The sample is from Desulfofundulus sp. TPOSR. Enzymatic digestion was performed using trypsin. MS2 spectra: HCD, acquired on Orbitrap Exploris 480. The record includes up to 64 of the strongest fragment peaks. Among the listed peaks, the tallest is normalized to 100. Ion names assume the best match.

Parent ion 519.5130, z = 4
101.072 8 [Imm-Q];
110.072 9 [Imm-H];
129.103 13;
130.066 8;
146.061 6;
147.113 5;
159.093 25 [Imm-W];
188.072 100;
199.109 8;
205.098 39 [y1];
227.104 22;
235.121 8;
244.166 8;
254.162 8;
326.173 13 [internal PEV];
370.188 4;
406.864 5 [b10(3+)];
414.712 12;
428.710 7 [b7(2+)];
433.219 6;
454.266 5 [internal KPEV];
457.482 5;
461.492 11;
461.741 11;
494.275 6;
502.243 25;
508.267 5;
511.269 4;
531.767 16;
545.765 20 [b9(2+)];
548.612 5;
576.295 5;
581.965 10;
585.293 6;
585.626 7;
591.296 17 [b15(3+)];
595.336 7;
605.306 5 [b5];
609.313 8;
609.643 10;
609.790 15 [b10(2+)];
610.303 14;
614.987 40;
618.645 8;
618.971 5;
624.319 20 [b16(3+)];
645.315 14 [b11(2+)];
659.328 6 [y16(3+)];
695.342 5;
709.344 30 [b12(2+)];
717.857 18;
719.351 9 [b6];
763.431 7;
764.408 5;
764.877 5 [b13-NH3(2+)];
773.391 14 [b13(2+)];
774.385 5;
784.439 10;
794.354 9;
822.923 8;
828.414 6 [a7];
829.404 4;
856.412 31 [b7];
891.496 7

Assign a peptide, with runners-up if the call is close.
1. VYRGENHPHQAQKPEVW, probability 99%